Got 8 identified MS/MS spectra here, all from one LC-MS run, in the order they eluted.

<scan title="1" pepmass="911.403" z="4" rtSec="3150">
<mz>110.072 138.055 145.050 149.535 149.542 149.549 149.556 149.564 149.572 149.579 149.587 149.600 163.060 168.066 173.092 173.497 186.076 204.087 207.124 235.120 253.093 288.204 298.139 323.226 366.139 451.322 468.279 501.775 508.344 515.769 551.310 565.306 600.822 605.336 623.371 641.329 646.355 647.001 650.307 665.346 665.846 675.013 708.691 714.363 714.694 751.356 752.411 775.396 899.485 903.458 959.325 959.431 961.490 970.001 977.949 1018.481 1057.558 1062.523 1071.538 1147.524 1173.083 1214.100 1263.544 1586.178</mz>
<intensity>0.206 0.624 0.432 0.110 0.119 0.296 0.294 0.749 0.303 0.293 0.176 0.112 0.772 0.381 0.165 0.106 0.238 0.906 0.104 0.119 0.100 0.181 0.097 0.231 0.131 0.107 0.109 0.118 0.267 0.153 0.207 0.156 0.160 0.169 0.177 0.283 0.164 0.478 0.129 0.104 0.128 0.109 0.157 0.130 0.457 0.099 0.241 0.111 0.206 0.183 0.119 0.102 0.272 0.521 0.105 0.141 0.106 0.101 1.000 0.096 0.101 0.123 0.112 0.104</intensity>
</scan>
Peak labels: 451.32 y1+ +K[TMTpro], 508.34 y2+ +G, 623.37 y3+ +D, 752.41 y4+ +E, 899.49 y5+ +F, 1057.56 y7+ +GT, 468.28 b1+ +[TMTpro]-Y, 605.34 b2+ +H, 650.31 b8-NH3++, 138.06 HexNAc fragment, 168.07 HexNAc-2H2O, 186.08 HexNAc-H2O, 204.09 HexNAc, 366.14 HexHexNAc, 647.00 Y0+++, 714.69 Y1+++, 970.00 Y0++, 1071.54 Y1++, 1173.08 Y2++, 110.07 immonium H
Interpretation: [TMTpro]-YHYN[Glycan:HexNAc2Hex8]GTFEDGK[TMTpro] isolated at M+1
Estimated confidence: fairly high
Mods: a TMTpro tag on the N-terminus, an N-glycan of composition HexNAc2Hex8 on N4 and a TMTpro tag on K11 | Observed mass: 3641.583 Da (M+1 peak)

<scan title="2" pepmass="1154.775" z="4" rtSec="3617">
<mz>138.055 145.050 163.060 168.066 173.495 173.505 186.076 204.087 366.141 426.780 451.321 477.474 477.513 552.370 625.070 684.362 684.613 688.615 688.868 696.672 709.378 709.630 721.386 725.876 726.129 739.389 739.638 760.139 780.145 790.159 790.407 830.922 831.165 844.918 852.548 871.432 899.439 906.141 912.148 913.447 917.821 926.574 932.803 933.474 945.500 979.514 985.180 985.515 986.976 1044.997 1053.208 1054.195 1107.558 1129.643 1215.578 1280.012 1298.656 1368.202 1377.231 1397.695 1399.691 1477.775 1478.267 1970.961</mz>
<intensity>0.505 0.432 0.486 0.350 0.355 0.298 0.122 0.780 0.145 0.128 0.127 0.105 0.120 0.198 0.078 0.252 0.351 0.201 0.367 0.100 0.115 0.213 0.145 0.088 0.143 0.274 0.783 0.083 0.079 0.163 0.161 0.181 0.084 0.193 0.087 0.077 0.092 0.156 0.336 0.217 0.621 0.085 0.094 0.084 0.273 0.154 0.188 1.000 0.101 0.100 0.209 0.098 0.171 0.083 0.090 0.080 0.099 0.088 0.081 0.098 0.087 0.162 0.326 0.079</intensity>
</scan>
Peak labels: 451.32 y1+ +K[TMTpro], 552.37 y2+ +T, 926.57 y5+ +FNL, 852.55 b2+ +[TMTpro]-K[TMTpro]D, 426.78 b2++, 721.39 b7++, 844.92 b9++ +C[Carbamidomethyl]S, 913.45 b10++ +H, 986.98 b11++ +F, 138.06 HexNAc fragment, 168.07 HexNAc-2H2O, 186.08 HexNAc-H2O, 204.09 HexNAc, 366.14 HexHexNAc, 688.62 Y0++++, 739.39 Y1++++, 790.16 Y2++++, 917.82 Y0+++, 985.52 Y1+++, 1053.21 Y2+++, 1477.78 Y1++, 688.87 Y0++++ isotope, 739.64 Y1++++ isotope, 790.41 Y2++++ isotope, 1478.27 Y1++ isotope
Interpretation: [TMTpro]-K[TMTpro]DTC[Carbamidomethyl]AQEC[Carbamidomethyl]SHFN[Glycan:HexNAc2Hex9]LTK[TMTpro]
Estimated confidence: fairly high
Mods: a TMTpro tag on the N-terminus, a TMTpro tag on K1, carbamidomethylation on C4, carbamidomethylation on C8, an N-glycan of composition HexNAc2Hex9 on N12 and a TMTpro tag on K15 | Observed mass: 4615.071 Da

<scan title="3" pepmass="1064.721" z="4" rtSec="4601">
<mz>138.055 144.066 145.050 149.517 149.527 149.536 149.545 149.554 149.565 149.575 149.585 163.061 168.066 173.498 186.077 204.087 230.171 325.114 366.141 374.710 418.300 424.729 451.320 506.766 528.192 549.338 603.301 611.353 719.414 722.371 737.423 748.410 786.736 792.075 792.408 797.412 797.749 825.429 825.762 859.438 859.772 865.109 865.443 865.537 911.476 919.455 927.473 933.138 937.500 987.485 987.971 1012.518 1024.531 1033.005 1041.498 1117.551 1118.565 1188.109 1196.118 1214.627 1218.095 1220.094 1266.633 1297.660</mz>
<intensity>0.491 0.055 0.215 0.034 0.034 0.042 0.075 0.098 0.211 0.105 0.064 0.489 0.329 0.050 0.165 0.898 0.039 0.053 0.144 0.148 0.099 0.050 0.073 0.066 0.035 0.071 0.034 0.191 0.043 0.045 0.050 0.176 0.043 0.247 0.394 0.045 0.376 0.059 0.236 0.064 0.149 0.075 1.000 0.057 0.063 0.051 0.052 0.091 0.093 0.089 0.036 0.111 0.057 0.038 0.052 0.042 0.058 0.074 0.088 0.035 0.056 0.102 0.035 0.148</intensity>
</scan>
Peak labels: 451.32 y1+ +K[TMTpro], 611.35 y2+ +C[Carbamidomethyl], 748.41 y3+ +H, 374.71 y3++, 911.48 y4+ +Y, 1012.52 y5+ +T, 506.77 y5++, 987.49 y14++, 418.30 b1+ +[TMTpro]-L, 549.34 b2+ +M, 737.42 b4+ +ST, 937.50 b6+ +EA, 1024.53 b7+ +S, 1266.63 b9+ +QN, 719.41 b4-H2O+, 138.06 HexNAc fragment, 144.07 HexNAc fragment, 168.07 HexNAc-2H2O, 186.08 HexNAc-H2O, 204.09 HexNAc, 366.14 HexHexNAc, 528.19 Hex2HexNAc, 797.75 Y0+++, 865.44 Y1+++, 933.14 Y2+++, 1196.12 Y0++, 1297.66 Y1++
Interpretation: [TMTpro]-LMSTEASQN[Glycan:HexNAc2Hex9]ITYHC[Carbamidomethyl]K[TMTpro]
Estimated confidence: fairly high
Mods: a TMTpro tag on the N-terminus, an N-glycan of composition HexNAc2Hex9 on N9, carbamidomethylation on C14 and a TMTpro tag on K15 | Observed mass: 4254.855 Da

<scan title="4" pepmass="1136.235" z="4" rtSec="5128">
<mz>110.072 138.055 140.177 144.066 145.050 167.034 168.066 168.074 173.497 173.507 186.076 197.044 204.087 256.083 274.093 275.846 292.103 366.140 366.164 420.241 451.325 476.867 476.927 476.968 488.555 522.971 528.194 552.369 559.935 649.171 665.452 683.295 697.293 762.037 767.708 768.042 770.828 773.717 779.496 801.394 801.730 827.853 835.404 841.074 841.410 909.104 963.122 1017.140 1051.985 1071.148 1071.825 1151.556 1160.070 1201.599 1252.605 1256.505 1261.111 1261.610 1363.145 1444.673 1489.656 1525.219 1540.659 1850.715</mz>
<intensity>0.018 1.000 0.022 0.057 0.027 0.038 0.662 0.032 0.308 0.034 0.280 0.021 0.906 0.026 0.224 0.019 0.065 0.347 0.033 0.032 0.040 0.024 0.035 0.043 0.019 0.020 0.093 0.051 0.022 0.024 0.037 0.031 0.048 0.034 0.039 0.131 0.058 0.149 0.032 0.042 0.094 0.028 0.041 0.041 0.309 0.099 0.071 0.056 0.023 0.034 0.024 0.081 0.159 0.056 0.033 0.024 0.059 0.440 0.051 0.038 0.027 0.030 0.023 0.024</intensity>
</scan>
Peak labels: 451.33 y1+ +K[TMTpro], 552.37 y2+ +T, 665.45 y3+ +L, 779.50 y4+ +N, 420.24 b1+ +[TMTpro]-D, 697.29 b9++, 1540.66 b10+ +F, 770.83 b10++, 827.85 b11++ +N, 138.06 HexNAc fragment, 144.07 HexNAc fragment, 168.07 HexNAc-2H2O, 186.08 HexNAc-H2O, 204.09 HexNAc, 366.14 HexHexNAc, 528.19 Hex2HexNAc, 773.72 Y0+++, 841.41 Y1+++, 909.10 Y2+++, 963.12 Y3+++, 1017.14 Y4+++, 1071.15 Y5+++, 1160.07 Y0++, 1261.61 Y1++, 1363.15 Y2++, 1525.22 Y4++, 110.07 immonium H
Interpretation: [TMTpro]-DTC[Carbamidomethyl]AQEC[Carbamidomethyl]SHFNLTK[TMTpro] plus an N-glycan near 2223 Da; its composition is open
Estimated confidence: fairly high
Observed mass: 4540.911 Da

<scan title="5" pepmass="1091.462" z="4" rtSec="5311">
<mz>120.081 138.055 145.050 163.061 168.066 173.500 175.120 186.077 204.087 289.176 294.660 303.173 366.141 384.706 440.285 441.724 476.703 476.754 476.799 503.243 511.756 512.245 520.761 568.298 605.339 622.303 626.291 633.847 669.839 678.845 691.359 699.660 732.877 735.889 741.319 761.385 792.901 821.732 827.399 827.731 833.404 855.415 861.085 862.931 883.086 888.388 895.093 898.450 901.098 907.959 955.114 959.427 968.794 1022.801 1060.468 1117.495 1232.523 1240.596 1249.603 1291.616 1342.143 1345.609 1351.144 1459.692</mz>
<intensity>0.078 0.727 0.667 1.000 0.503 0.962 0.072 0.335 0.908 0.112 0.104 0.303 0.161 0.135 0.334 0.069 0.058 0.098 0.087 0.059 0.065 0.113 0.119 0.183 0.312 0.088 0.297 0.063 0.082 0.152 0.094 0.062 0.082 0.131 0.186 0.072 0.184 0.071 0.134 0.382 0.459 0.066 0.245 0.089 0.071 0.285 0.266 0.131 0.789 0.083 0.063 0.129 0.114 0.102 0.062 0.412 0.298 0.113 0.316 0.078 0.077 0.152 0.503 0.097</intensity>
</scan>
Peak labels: 175.12 y1+ +R, 512.25 y4+ +SYS, 626.29 y5+ +N, 741.32 y6+ +D, 888.39 y7+ +F, 959.43 y8+ +A, 1060.47 y9+ +T, 1117.50 y10+ +G, 1232.52 y11+ +D, 1345.61 y12+ +L, 605.34 b2+ +[TMTpro]-YH, 303.17 b2++, 384.71 b3++ +Y, 441.72 b4++ +N, 520.76 b6++ +GT, 633.85 b8++ +LL, 691.36 b9++ +D, 511.76 b6-H2O++, 568.30 b7-H2O++, 761.39 b11-H2O++, 440.29 a1+, 138.06 HexNAc fragment, 168.07 HexNAc-2H2O, 186.08 HexNAc-H2O, 204.09 HexNAc, 366.14 HexHexNAc, 833.40 Y0+++, 901.10 Y1+++, 968.79 Y2+++, 1022.80 Y3+++, 1249.60 Y0++, 1351.14 Y1++, 120.08 immonium F
Interpretation: [TMTpro]-YHYN[Glycan:HexNAc2Hex9]GTLLDGTAFDNSYSR
Estimated confidence: fairly high
Mods: a TMTpro tag on the N-terminus and an N-glycan of composition HexNAc2Hex9 on N4 | Observed mass: 4361.819 Da

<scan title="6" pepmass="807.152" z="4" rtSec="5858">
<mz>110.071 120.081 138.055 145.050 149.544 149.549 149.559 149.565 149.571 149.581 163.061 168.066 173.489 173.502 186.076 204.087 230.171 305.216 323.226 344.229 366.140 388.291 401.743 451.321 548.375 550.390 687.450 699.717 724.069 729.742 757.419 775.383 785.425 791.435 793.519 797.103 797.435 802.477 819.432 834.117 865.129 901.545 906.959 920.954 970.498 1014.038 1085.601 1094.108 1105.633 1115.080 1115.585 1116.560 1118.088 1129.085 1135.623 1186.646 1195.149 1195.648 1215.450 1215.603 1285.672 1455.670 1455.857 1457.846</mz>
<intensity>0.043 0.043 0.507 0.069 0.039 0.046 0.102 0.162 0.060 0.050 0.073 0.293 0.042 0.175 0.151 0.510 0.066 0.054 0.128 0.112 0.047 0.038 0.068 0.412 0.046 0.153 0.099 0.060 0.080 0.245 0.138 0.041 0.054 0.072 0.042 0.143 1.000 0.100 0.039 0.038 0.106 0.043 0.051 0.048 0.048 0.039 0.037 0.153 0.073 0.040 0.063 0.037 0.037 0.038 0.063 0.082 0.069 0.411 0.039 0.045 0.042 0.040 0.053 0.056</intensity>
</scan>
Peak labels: 451.32 y1+ +K[TMTpro], 550.39 y2+ +V, 687.45 y3+ +H, 344.23 y3++, 802.48 y4+ +D, 401.74 y4++, 901.55 y5+ +V, 1105.63 y7+ +GF, 138.06 HexNAc fragment, 168.07 HexNAc-2H2O, 186.08 HexNAc-H2O, 204.09 HexNAc, 366.14 HexHexNAc, 729.74 Y0+++, 797.44 Y1+++, 865.13 Y2+++, 1094.11 Y0++, 1195.65 Y1++, 110.07 immonium H, 120.08 immonium F, 305.22 tag ion
Interpretation: [TMTpro]-TNSSFIQGFVDHVK[TMTpro] carrying about 1038 Da of N-glycan of unsettled composition
Estimated confidence: fairly high
Observed mass: 3224.579 Da

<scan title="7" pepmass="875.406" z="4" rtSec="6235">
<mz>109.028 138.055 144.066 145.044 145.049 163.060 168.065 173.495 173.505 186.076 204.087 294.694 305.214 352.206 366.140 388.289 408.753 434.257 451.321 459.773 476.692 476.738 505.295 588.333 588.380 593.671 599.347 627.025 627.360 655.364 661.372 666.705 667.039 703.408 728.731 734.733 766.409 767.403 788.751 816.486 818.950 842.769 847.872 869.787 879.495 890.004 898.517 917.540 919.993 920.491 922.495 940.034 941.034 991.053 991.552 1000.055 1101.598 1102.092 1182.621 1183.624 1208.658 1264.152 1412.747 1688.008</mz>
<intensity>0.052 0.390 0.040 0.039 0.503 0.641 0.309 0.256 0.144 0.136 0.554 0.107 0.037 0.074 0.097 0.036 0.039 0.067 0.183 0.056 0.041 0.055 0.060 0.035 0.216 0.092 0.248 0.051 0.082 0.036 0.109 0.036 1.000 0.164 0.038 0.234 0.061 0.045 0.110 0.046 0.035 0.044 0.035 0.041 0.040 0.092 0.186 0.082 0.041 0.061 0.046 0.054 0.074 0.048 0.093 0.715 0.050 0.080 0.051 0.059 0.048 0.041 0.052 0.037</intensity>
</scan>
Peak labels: 451.32 y1+ +K[TMTpro], 588.38 y2+ +H, 294.69 y2++, 703.41 y3+ +D, 352.21 y3++, 816.49 y4+ +L, 408.75 y4++, 917.54 y5+ +T, 434.26 b1+ +[TMTpro]-E, 505.30 b2+ +A, 766.41 b4+ +FN, 879.50 b5+ +I, 1208.66 b8+ +TLD, 138.06 HexNAc fragment, 144.07 HexNAc fragment, 168.07 HexNAc-2H2O, 186.08 HexNAc-H2O, 204.09 HexNAc, 366.14 HexHexNAc, 599.35 Y0+++, 667.04 Y1+++, 734.73 Y2+++, 788.75 Y3+++, 842.77 Y4+++, 898.52 Y0++, 1000.06 Y1++, 1101.60 Y2++, 1182.62 Y3++, 305.21 tag ion, 1102.09 Y2++ isotope
Interpretation: [TMTpro]-EAFN[Glycan:HexNAc2Hex8]ITLDHK[TMTpro]
Estimated confidence: fairly high
Mods: a TMTpro tag on the N-terminus, an N-glycan of composition HexNAc2Hex8 on N4 and a TMTpro tag on K10 | Observed mass: 3497.595 Da

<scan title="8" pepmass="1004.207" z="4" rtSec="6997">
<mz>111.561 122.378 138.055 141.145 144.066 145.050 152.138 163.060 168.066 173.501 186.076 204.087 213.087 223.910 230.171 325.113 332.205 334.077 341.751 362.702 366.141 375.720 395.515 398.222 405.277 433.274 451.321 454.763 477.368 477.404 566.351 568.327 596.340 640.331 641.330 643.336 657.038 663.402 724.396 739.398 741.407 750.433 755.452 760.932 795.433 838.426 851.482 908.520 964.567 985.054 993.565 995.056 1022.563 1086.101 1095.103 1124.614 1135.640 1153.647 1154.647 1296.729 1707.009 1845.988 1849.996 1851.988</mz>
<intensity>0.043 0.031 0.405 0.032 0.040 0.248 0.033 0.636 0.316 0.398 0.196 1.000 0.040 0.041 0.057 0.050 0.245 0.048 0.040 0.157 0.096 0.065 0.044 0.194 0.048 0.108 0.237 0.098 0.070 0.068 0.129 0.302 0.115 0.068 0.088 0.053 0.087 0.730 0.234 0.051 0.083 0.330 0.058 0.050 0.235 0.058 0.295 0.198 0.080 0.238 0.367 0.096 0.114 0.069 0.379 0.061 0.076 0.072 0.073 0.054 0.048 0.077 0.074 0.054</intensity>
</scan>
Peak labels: 451.32 y1+ +K[TMTpro], 566.35 y2+ +D, 663.40 y3+ +P, 332.21 y3++, 750.43 y4+ +S, 375.72 y4++, 851.48 y5+ +T, 964.57 y6+ +L, 433.27 b2+ +[TMTpro]-GA, 596.34 b3+ +Y, 724.40 b4+ +Q, 795.43 b5+ +A, 908.52 b6+ +L, 1022.56 b7+ +N, 1135.64 b8+ +L, 405.28 a2+, 138.06 HexNAc fragment, 144.07 HexNAc fragment, 168.07 HexNAc-2H2O, 186.08 HexNAc-H2O, 204.09 HexNAc, 366.14 HexHexNAc, 993.57 Y0++, 1095.10 Y1++, 213.09 int. PD
Interpretation: [TMTpro]-GAYQALN[Glycan:HexNAc2Hex10]LTSPDK[TMTpro] isolated at M+1
Estimated confidence: fairly high
Mods: a TMTpro tag on the N-terminus, an N-glycan of composition HexNAc2Hex10 on N7 and a TMTpro tag on K13 | Observed mass: 4012.799 Da (M+1 peak)

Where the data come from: The specimen is from Mus musculus. Digest: trypsin. Measured on Orbitrap Fusion (HCD).